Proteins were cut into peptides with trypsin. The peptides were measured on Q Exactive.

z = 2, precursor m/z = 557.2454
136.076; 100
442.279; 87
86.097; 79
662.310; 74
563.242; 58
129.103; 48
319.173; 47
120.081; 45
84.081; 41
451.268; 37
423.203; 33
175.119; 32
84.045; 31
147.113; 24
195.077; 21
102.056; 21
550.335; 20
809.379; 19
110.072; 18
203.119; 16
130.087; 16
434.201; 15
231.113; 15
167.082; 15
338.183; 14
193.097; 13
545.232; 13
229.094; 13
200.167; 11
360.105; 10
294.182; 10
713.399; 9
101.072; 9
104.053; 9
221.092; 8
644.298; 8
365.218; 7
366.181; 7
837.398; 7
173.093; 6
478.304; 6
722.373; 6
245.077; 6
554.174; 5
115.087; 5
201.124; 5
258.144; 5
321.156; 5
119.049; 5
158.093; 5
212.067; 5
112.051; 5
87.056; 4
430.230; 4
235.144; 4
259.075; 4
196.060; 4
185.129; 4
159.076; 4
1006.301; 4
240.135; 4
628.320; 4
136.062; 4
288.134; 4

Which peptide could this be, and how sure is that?
EM[+15.9949]DEDLAFK
Certainty: secure

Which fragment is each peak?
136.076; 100 unknown
442.279; 87 unknown
86.097; 79 imm L/I
662.310; 74 unknown
563.242; 58 unknown
129.103; 48 y1-H2O
319.173; 47 unknown
120.081; 45 imm F
84.081; 41 imm K-NH3
451.268; 37 unknown
423.203; 33 unknown
175.119; 32 unknown
84.045; 31 imm E-H2O
147.113; 24 y1
195.077; 21 unknown
102.056; 21 a1
550.335; 20 unknown
809.379; 19 unknown
110.072; 18 unknown
203.119; 16 unknown
130.087; 16 y1-NH3
434.201; 15 unknown
231.113; 15 unknown
167.082; 15 unknown
338.183; 14 unknown
193.097; 13 unknown
545.232; 13 unknown
229.094; 13 unknown
200.167; 11 unknown
360.105; 10 unknown
294.182; 10 y2
713.399; 9 unknown
101.072; 9 unknown
104.053; 9 imm M
221.092; 8 unknown
644.298; 8 unknown
365.218; 7 y3
366.181; 7 unknown
837.398; 7 y7
173.093; 6 unknown
478.304; 6 y4
722.373; 6 y6
245.077; 6 unknown
554.174; 5 unknown
115.087; 5 unknown
201.124; 5 unknown
258.144; 5 unknown
321.156; 5 unknown
119.049; 5 unknown
158.093; 5 unknown
212.067; 5 unknown
112.051; 5 unknown
87.056; 4 unknown
430.230; 4 unknown
235.144; 4 unknown
259.075; 4 b2-H2O
196.060; 4 unknown
185.129; 4 unknown
159.076; 4 unknown
1006.301; 4 unknown
240.135; 4 unknown
628.320; 4 unknown
136.062; 4 unknown
288.134; 4 unknown

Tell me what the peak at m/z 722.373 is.
Peak m/z 722.373 -> y6: the last 6 residues (EDLAFK), charge 1+.

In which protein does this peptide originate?
Transcription termination/antitermination protein NusA (nusA, A0A0B7GWF1, Treponema phagedenis), residues 17 to 25.